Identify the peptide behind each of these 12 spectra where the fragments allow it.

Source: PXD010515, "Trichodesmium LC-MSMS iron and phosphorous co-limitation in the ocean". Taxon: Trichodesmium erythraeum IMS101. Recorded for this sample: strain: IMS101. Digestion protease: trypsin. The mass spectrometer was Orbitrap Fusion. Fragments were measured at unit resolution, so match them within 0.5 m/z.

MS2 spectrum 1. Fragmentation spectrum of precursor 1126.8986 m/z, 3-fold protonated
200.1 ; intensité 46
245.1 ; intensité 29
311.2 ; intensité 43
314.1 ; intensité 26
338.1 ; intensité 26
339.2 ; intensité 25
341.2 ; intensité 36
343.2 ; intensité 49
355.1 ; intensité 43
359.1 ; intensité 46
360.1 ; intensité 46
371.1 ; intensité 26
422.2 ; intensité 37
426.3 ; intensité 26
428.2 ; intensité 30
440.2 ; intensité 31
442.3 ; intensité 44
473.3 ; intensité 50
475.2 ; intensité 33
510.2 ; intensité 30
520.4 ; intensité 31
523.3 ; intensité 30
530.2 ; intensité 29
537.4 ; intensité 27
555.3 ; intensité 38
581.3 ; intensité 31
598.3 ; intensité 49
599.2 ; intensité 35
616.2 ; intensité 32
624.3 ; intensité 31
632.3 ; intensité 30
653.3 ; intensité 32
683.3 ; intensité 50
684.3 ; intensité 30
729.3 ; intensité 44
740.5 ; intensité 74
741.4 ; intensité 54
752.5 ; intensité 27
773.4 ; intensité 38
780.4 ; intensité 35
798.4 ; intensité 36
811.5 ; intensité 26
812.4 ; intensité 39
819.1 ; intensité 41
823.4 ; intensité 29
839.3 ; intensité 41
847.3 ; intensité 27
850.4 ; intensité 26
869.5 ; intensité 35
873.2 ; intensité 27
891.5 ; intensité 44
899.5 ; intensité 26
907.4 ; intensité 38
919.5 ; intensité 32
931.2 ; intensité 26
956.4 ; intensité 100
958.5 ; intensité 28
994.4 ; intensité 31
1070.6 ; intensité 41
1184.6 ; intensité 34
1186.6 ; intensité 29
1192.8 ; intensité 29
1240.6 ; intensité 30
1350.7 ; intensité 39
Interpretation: TEQASVIQEAIEQEAQQYFDLSEGPLLNVK at M+1
P(correct): 90%
Formula: C148H233N37O53
Annotation: 473.3 [y4], 683.3 [y6], 740.5 [y7], 371.1 [y7^2], 869.5 [y8], 956.4 [y9], 1184.6 [y11], 359.1 [b3], 616.2 [b6], 729.3 [b7], 958.5 [a9]

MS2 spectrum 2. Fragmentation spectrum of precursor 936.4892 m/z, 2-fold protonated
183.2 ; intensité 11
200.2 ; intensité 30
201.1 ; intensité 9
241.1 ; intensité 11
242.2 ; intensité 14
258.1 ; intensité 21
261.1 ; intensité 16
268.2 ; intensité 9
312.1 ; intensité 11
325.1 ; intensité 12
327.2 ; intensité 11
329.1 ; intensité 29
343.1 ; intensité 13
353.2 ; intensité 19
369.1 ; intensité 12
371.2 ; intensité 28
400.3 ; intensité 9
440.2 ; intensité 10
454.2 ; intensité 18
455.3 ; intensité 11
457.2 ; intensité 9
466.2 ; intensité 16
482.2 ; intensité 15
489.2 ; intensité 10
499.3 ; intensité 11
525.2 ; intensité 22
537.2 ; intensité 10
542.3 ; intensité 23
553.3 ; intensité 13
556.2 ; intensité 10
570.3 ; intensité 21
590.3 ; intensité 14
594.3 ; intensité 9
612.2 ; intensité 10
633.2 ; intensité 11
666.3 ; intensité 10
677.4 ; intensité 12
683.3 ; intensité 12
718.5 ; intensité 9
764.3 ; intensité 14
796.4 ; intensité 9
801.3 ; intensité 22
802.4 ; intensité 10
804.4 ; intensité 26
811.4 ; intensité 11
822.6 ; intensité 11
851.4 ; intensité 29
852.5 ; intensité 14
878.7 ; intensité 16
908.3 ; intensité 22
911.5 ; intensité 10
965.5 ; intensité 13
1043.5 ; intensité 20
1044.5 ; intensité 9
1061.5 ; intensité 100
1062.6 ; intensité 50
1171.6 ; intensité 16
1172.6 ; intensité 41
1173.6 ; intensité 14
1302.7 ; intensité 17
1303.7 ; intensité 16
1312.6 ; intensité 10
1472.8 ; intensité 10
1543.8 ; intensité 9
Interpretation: AQEAGILQPISSSTLN[+0.9840]NK
P(correct): 90%
Alternative assignments: AQEAGILQPISSSTLNN[+0.9840]K 5%
Formula: C79H134N22O30
Annotation (best match): 261.1 [y2], 489.2 [y4], 590.3 [y5], 677.4 [y6], 764.3 [y7], 851.4 [y8], 1061.5 [y10], 1302.7 [y12], 1472.8 [y14], 1543.8 [y15], 200.2 [b2], 329.1 [b3], 400.3 [b4], 457.2 [b5], 570.3 [b6], 683.3 [b7], 811.4 [b8], 1043.5 [y10-H2O], 1171.6 [y11-H2O], 1172.6 [y11-NH3], 312.1 [b3-NH3], 440.2 [b5-NH3], 553.3 [b6-NH3], 666.3 [b7-NH3], 542.3 [a6], 852.5 [y8 13C], 1062.6 [y10 13C], 1173.6 [y11-NH3 13C], 1303.7 [y12 13C]

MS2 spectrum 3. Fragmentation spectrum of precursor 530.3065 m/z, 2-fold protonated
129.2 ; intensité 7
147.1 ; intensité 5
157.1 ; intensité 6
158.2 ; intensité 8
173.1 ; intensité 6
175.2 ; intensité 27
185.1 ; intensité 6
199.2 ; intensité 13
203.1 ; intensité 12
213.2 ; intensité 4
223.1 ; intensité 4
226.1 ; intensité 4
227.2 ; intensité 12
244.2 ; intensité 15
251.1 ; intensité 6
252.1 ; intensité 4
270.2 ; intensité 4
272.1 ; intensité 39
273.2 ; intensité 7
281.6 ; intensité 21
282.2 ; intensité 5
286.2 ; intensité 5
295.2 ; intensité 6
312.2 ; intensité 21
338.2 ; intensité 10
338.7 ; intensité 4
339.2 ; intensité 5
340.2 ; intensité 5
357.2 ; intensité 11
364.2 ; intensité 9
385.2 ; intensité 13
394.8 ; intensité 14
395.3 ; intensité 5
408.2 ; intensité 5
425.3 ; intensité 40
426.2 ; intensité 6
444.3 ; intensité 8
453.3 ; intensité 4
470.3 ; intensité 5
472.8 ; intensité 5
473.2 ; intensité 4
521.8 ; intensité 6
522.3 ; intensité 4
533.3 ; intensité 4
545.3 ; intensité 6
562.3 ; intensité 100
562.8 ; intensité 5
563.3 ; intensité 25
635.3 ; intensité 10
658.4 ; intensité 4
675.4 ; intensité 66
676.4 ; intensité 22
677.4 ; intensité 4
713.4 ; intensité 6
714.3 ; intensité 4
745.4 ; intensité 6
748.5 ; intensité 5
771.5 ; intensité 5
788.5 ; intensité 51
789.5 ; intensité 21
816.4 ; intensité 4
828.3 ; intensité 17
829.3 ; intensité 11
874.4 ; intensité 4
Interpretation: N[+0.9840]GVLLHIHR
P(correct): 99%
Formula: C47H78N16O12
Annotation: 175.2 [y1], 312.2 [y2], 425.3 [y3], 562.3 [y4], 281.6 [y4^2], 675.4 [y5], 338.2 [y5^2], 788.5 [y6], 394.8 [y6^2], 444.3 [y7^2], 472.8 [y8^2], 173.1 [b2], 272.1 [b3], 385.2 [b4], 635.3 [b6], 748.5 [b7], 157.1 [y1-H2O], 158.2 [y1-NH3], 295.2 [y2-NH3], 408.2 [y3-NH3], 545.3 [y4-NH3], 658.4 [y5-NH3], 771.5 [y6-NH3], 244.2 [a3], 357.2 [a4], 470.3 [a5], 426.2 [y3 13C], 676.4 [y5 13C], 789.5 [y6 13C]

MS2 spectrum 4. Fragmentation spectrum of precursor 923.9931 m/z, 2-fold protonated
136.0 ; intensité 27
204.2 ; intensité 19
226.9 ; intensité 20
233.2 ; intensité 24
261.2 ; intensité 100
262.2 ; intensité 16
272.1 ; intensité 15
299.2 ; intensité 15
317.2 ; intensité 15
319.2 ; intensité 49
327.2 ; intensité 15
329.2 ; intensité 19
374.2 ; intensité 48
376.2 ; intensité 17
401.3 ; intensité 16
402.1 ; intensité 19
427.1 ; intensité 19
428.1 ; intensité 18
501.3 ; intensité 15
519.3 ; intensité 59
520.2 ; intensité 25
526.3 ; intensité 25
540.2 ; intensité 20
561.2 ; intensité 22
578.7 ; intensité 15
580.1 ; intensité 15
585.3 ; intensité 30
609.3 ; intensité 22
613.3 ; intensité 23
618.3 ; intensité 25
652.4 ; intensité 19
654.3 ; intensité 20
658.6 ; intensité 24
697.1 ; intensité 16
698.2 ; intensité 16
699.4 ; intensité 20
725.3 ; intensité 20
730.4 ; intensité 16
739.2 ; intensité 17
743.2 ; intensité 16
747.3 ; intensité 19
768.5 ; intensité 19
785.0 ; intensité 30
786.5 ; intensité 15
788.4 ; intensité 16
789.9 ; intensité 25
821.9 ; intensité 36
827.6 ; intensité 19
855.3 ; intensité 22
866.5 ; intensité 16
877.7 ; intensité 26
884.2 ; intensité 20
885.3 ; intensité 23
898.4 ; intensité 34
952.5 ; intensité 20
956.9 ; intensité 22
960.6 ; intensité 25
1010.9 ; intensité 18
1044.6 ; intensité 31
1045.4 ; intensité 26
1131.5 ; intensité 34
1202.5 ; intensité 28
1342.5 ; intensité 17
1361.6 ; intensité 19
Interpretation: IFLIGTASPEAEVTVN[+0.9840]GK
P(correct): 80%
Annotation: 204.2 [y2], 319.2 [y3], 519.3 [y5], 618.3 [y6], 747.3 [y7], 1044.6 [y10], 1131.5 [y11], 1202.5 [y12], 652.4 [y13^2], 261.2 [b2], 374.2 [b3], 501.3 [y5-H2O], 730.4 [y7-NH3], 526.3 [b5-H2O], 233.2 [a2], 520.2 [y5 13C]

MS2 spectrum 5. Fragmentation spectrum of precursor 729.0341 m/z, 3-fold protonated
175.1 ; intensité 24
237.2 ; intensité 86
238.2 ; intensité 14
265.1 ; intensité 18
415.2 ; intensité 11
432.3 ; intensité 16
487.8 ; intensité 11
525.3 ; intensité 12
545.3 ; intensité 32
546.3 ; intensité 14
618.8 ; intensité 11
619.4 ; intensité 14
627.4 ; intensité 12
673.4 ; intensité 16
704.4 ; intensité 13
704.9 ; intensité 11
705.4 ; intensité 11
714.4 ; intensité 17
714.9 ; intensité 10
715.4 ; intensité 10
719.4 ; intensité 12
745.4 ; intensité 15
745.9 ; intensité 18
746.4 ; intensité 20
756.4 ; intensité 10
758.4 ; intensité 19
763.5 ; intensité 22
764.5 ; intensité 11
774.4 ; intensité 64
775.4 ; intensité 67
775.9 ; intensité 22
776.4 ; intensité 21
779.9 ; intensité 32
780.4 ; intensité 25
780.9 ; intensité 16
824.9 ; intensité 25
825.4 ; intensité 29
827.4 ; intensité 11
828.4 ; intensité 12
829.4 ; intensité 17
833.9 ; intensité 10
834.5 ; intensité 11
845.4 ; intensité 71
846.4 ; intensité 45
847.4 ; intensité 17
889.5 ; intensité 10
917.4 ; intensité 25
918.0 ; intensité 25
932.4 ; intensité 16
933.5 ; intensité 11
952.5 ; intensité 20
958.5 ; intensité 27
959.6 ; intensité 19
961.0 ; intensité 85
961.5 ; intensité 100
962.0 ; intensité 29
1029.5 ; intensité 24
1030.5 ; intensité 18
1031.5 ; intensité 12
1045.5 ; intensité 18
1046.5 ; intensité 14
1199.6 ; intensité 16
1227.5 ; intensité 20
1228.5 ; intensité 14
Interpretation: TYSGQVIENAAALATQLQER, carrying a sodium ion in place of a proton (+21.982 Da) at an undetermined site
P(correct): 90%
Annotation: 175.1 [y1], 432.3 [y3], 545.3 [y4], 673.4 [y5], 774.4 [y6], 845.4 [y7], 958.5 [y8], 1029.5 [y9], 775.4 [y14^2], 825.4 [y15^2], 889.5 [y16^2], 918.0 [y17^2], 961.5 [y18^2], 265.1 [b2], 1227.5 [b12], 756.4 [y6-H2O], 827.4 [y7-H2O], 828.4 [y7-NH3], 932.4 [b18-H2O^2], 237.2 [a2], 546.3 [y4 13C], 846.4 [y7 13C], 959.6 [y8 13C], 1030.5 [y9 13C], 1228.5 [b12 13C]

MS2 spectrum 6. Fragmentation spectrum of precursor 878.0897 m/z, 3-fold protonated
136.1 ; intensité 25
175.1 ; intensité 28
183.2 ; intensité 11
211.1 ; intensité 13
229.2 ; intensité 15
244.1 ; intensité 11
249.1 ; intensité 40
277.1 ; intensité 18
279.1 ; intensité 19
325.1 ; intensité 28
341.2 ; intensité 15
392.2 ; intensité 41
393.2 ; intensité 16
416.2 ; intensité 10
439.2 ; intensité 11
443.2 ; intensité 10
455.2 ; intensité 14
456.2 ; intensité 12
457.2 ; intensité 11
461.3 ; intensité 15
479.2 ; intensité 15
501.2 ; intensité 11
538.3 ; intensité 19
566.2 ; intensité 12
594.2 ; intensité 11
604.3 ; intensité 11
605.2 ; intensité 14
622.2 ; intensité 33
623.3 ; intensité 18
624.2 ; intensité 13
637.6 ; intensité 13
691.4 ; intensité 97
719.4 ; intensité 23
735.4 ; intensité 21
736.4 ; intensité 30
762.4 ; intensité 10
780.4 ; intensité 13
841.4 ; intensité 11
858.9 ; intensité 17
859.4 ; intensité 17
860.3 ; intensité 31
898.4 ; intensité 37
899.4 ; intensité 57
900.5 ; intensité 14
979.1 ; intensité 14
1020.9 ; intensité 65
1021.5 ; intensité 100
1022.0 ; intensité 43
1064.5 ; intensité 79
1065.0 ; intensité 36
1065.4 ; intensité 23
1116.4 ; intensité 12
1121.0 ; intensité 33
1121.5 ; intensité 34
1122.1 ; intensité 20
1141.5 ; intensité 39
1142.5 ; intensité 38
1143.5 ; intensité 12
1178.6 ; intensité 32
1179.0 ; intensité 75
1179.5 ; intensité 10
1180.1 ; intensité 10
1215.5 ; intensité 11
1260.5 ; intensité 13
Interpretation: LYDLSPLNPEEVVNEYLNFADR with a sodium ion in place of a proton (+21.982 Da) (unlocalised)
P(correct): 90%
Annotation: 175.1 [y1], 622.2 [y5], 735.4 [y6], 898.4 [y7], 1141.5 [y9], 1021.5 [y17^2], 1064.5 [y18^2], 1121.5 [y19^2], 1179.0 [y20^2], 1260.5 [y21^2], 277.1 [b2], 392.2 [b3], 604.3 [y5-H2O], 605.2 [y5-NH3], 249.1 [a2], 858.9 [y14^2 or b15-H2O^2], 136.1 [Y immonium]

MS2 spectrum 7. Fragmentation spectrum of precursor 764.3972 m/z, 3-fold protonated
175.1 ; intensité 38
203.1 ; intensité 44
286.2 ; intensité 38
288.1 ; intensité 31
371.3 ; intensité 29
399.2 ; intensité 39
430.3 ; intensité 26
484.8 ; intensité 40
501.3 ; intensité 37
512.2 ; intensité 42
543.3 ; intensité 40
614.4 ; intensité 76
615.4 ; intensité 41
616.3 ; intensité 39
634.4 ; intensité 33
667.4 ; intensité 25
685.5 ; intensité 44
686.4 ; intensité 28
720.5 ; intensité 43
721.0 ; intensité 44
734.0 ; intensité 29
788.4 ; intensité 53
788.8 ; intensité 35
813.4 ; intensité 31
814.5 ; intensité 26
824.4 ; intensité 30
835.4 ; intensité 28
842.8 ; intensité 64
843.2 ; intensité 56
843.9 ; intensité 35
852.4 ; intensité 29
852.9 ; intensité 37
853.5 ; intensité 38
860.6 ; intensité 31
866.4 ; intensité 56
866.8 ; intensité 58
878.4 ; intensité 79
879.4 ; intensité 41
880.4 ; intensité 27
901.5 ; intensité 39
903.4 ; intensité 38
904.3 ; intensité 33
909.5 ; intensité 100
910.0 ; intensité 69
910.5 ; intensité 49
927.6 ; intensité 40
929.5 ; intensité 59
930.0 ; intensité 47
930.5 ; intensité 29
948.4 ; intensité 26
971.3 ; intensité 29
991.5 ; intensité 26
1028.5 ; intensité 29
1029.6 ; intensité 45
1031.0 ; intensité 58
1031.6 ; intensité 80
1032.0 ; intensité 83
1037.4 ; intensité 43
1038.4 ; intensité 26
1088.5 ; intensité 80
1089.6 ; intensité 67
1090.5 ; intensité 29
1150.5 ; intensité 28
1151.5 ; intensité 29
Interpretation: TEGWNGADLALLTNQAALAAIR with a sodium ion in place of a proton (+21.982 Da); the site is not settled
P(correct): 90%
Annotation: 175.1 [y1], 430.3 [y4], 543.3 [y5], 614.4 [y6], 685.5 [y7], 813.4 [y8], 927.6 [y9], 1028.5 [y10], 788.4 [y15^2], 824.4 [y16^2], 852.9 [y17^2], 910.0 [y18^2], 1031.0 [y20^2], 853.5 [b8], 1037.4 [b10], 1150.5 [b11], 667.4 [y7-H2O], 835.4 [b8-H2O], 948.4 [b9-H2O], 203.1 [a2], 288.1 [y2 or b3], 615.4 [y6 13C], 1038.4 [b10 13C]

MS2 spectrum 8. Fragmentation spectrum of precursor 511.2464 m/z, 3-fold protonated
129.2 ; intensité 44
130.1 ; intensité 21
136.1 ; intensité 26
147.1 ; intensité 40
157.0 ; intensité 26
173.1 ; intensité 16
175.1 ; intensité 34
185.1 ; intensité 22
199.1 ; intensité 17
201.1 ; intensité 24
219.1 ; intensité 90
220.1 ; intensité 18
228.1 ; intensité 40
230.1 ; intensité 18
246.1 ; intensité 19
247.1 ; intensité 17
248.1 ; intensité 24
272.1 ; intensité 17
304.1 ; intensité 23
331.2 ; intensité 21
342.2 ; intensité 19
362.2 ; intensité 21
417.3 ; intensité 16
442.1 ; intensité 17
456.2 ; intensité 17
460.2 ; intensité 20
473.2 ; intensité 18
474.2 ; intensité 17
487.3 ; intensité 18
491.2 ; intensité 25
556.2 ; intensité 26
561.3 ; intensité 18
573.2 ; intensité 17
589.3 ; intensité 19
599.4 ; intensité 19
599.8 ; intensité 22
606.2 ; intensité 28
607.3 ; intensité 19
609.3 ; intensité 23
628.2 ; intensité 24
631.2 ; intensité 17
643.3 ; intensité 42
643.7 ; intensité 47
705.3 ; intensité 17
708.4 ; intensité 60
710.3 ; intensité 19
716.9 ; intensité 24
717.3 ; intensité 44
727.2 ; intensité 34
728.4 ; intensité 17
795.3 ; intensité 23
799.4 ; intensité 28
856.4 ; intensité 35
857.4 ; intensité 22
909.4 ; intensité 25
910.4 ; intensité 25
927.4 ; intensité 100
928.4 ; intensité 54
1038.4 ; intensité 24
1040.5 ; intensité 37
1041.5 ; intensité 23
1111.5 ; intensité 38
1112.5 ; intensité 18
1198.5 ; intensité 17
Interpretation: VFSSAIAEVDENTK with a sodium ion in place of a proton (+21.982 Da) (unlocalised)
P(correct): 90%
Annotation: 147.1 [y1], 248.1 [y2], 362.2 [y3], 491.2 [y4], 246.1 [y4^2], 606.2 [y5], 705.3 [y6], 856.4 [y7], 927.4 [y8], 1040.5 [y9], 1111.5 [y10], 556.2 [y10^2], 1198.5 [y11], 599.8 [y11^2], 643.7 [y12^2], 717.3 [y13^2], 129.2 [y1-H2O], 473.2 [y4-H2O], 589.3 [y5-NH3], 909.4 [y8-H2O], 910.4 [y8-NH3], 219.1 [a2], 230.1 [y2-H2O or b2-NH3], 857.4 [y7 13C], 928.4 [y8 13C], 1112.5 [y10 13C]

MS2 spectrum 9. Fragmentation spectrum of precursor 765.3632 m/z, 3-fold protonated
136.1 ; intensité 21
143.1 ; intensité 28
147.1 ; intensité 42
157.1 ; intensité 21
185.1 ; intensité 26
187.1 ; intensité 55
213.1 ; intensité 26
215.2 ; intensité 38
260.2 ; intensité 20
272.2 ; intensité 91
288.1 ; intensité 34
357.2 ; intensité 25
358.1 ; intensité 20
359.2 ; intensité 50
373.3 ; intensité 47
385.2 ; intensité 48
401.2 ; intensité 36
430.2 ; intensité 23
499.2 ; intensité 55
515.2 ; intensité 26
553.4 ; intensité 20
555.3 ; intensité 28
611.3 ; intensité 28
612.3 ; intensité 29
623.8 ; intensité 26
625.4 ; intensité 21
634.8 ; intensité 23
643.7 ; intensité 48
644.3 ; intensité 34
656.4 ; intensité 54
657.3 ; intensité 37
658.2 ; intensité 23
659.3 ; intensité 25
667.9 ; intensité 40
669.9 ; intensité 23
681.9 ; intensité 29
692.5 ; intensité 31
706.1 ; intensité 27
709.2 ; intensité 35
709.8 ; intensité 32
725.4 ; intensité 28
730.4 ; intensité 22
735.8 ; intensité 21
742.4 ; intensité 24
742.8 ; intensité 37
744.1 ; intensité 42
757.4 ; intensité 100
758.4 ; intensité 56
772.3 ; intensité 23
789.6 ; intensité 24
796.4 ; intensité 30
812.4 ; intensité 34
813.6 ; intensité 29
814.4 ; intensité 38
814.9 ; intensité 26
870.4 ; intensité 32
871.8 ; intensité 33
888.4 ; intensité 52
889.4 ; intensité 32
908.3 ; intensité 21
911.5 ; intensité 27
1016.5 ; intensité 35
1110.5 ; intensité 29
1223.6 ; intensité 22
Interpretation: DVGIVAISSNN[+0.9840]IESHPDDAPDK
P(correct): 75%
Alternative assignments: DVGIVAISSN[+0.9840]NIESHPDDAPDK 15%
Annotation (best match): 147.1 [y1], 359.2 [y3], 430.2 [y4], 757.4 [y7], 1110.5 [y10], 1223.6 [y11], 612.3 [y11^2], 669.9 [y12^2], 870.4 [y16^2], 215.2 [b2], 272.2 [b3], 385.2 [b4], 555.3 [b6], 187.1 [a2], 357.2 [a4], 758.4 [y7 13C]

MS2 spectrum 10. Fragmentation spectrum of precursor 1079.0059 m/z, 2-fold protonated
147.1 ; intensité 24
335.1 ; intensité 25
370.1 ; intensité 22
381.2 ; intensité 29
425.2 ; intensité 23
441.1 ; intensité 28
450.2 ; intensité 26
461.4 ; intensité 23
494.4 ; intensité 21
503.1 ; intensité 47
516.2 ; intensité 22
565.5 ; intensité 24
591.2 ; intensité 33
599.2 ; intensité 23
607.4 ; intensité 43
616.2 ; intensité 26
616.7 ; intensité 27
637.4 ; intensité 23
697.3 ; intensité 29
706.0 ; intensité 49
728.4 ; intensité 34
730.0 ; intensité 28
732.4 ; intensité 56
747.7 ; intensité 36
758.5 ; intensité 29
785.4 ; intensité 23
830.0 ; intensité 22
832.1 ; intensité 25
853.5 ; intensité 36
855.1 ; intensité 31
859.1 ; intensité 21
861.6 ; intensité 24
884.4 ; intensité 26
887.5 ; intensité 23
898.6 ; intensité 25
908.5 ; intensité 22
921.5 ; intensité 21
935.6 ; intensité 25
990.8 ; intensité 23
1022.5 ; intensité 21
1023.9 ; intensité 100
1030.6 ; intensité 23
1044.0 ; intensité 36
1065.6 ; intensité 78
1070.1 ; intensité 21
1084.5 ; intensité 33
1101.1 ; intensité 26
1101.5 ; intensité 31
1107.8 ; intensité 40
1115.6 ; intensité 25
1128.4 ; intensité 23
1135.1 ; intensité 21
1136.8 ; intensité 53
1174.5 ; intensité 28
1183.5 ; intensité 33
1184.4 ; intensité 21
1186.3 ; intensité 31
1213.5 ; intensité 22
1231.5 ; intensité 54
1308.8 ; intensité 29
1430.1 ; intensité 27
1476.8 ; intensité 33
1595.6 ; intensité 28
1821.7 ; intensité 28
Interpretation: DDDRLIGGTGDDVYTIDSTK at M+1
P(correct): 65%
Annotation: 147.1 [y1], 335.1 [y3], 450.2 [y4], 1213.5 [y11], 607.4 [y11^2], 728.4 [b6], 785.4 [b7], 1115.6 [b11], 1821.7 [b17], 908.5 [y8-H2O], 706.0 [y14-H2O^2]

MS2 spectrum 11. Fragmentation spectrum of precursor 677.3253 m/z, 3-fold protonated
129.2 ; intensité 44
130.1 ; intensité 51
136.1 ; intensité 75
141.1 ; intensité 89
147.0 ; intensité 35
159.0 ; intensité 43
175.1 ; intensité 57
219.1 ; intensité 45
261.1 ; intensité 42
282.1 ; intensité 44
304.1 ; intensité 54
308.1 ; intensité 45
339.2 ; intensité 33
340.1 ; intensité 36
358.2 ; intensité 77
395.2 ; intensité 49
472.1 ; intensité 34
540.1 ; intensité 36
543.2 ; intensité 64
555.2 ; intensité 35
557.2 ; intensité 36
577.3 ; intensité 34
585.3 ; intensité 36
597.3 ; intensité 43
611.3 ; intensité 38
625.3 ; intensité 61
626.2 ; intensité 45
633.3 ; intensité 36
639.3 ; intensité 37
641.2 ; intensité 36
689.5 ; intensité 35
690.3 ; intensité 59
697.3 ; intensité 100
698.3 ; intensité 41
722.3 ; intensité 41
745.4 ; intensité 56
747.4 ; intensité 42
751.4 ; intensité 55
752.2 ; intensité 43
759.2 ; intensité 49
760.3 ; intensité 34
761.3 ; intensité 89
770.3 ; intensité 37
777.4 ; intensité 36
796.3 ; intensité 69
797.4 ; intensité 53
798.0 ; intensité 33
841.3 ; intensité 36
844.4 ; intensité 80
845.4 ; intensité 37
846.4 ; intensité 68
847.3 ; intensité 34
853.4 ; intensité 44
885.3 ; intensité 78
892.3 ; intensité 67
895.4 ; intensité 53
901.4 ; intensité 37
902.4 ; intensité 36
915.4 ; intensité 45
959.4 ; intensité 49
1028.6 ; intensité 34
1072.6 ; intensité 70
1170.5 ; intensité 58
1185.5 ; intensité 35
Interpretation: LGHMWPYIN[+0.9840]GVAM[+15.9949]ANPNK
P(correct): 90%
Formula: C91H136N24O25S2
Annotation: 147.0 [y1], 261.1 [y2], 358.2 [y3], 472.1 [y4], 543.2 [y5], 690.3 [y6], 761.3 [y7], 796.3 [y14^2], 959.4 [y17^2], 308.1 [b3], 625.3 [b5], 722.3 [b6], 557.2 [b9^2], 1170.5 [b10], 340.1 [y3-H2O], 885.3 [b7 or b16^2], 136.1 [Y immonium], 159.0 [W immonium]

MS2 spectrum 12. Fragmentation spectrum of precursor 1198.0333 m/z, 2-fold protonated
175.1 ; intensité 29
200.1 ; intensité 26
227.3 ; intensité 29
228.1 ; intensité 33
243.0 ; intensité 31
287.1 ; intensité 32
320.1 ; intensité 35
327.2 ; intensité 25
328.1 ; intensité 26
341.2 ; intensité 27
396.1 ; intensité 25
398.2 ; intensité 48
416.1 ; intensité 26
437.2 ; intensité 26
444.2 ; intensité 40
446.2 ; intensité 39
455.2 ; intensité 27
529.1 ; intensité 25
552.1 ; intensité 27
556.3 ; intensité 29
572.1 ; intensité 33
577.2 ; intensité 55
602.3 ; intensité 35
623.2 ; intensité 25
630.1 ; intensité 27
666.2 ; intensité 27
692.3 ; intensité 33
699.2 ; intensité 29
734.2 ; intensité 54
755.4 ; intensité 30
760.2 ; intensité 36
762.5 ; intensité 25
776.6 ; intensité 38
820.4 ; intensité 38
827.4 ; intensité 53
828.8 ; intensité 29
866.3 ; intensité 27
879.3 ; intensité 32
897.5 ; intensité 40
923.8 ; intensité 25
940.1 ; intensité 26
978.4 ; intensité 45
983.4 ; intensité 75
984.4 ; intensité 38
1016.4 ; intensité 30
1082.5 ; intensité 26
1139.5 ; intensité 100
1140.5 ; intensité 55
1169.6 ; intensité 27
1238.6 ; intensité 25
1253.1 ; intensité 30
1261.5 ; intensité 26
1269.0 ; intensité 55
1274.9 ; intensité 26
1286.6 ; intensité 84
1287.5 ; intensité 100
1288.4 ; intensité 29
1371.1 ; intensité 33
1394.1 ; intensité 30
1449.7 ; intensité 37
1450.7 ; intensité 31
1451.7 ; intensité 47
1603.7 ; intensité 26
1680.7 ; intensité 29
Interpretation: NLEDENETYFGVYQDMIASR at M+1
P(correct): 99%
Formula: C103H152N26O38S
Annotation: 175.1 [y1], 446.2 [y4], 577.2 [y5], 692.3 [y6], 820.4 [y7], 983.4 [y8], 1082.5 [y9], 1139.5 [y10], 1286.6 [y11], 1449.7 [y12], 897.5 [y15^2], 228.1 [b2], 455.2 [b4-NH3], 827.4 [b7-NH3], 200.1 [a2], 444.2 [a4], 984.4 [y8 13C], 1140.5 [y10 13C], 1450.7 [y12 13C]